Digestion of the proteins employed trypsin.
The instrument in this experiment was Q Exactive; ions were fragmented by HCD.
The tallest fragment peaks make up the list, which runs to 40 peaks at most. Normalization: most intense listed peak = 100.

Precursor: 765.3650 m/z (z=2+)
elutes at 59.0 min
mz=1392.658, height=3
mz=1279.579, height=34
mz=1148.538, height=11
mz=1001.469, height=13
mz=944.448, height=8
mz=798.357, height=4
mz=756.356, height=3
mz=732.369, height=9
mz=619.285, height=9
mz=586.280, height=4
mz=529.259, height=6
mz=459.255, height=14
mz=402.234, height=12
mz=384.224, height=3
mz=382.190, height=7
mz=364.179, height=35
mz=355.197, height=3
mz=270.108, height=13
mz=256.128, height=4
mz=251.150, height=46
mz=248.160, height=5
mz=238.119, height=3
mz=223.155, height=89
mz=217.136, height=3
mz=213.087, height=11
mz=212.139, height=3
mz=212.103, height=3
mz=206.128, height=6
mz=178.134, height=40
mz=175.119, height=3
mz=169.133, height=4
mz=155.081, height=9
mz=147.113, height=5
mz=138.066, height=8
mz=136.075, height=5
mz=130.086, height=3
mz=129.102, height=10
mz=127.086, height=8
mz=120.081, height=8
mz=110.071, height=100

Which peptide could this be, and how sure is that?
1) HIMFGPDIC[Carbamidomethyl]GPGTK | 0.99

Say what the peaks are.
immonium H = 110.071 | immonium F = 120.081 | int GP-CO = 127.086 | y1-H2O = 129.102 | y1-NH3 = 130.086 | y1 = 147.113 | int GP = 155.081 | int GPG = 212.103 | int PD = 213.087 | a2 = 223.155 | int PGT-H2O = 238.119 | y2 = 248.160 | b2 = 251.150 | int PGT = 256.128 | int GPD = 270.108 | b3-H2O = 364.179 | b3 = 382.190 | y4-H2O = 384.224 | y4 = 402.234 | y5 = 459.255 | b4 = 529.259 | b5 = 586.280 | y6 = 619.285 | y7 = 732.369 | p-H2O++ = 756.356 | b7 = 798.357 | y9 = 944.448 | y10 = 1001.469 | y11 = 1148.538 | y12 = 1279.579 | y13 = 1392.658